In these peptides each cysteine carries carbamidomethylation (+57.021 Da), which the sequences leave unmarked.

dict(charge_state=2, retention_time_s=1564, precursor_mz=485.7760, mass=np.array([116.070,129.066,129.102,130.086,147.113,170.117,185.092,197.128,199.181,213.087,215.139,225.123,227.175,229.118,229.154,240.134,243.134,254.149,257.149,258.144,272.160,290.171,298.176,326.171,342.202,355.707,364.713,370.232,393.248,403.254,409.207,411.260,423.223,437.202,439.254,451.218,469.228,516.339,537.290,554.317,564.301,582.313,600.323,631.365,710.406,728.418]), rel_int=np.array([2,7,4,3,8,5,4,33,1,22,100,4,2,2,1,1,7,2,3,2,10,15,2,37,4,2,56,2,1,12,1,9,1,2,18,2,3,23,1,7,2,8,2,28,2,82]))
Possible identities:
1. EIPDLLE[Methyl]K | 90%
PTMs: methylation on E7; Formula: C44H75N9O15; Theoretical neutral mass: 969.5383 Da; Cleavages seen: 6 of 7; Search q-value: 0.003; Precursor neutral mass: 969.537 Da
Peak identities:
m/z 147.113: y1
m/z 290.171: y2
m/z 403.254: y3
m/z 516.339: y4
m/z 631.365: y5
m/z 728.418: y6
m/z 364.713: y6++
m/z 243.134: b2
m/z 129.102: y1-H2O
m/z 130.086: y1-NH3
m/z 272.160: y2-H2O
m/z 710.406: y6-H2O
m/z 355.707: y6-H2O++
m/z 225.123: b2-H2O
m/z 437.202: b4-H2O
m/z 215.139: a2
m/z 185.092: internal PD-CO
m/z 199.181: internal LL-CO
m/z 213.087: internal PD
m/z 227.175: internal LL
m/z 229.118: internal DL
m/z 229.154: internal LE[Methyl]-CO
m/z 257.149: internal LE[Methyl]
m/z 326.171: internal IPD
m/z 342.202: internal DLL
m/z 370.232: internal LLE[Methyl]
m/z 439.254: internal IPDL
m/z 582.313: internal PDLLE[Methyl]

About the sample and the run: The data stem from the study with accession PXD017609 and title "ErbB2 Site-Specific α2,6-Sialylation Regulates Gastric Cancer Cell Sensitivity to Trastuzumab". Sample origin: Homo sapiens. The study maps site-specific N-glycosylation of the ErbB2 receptor in gastric cancer cells and asks how ST6Gal1-mediated alpha2,6-sialylation affects trastuzumab sensitivity. ErbB2 was immunoprecipitated from NCI-N87 wild-type and three CRISPR ST6GAL1 knockout clones (two biological replicates), gel-purified and analysed by glycoproteomics. Recorded for this sample: material: ErbB2 immunoprecipitate, gel band. Digestion: trypsin. Instrument = Orbitrap Fusion; fragmentation = HCD.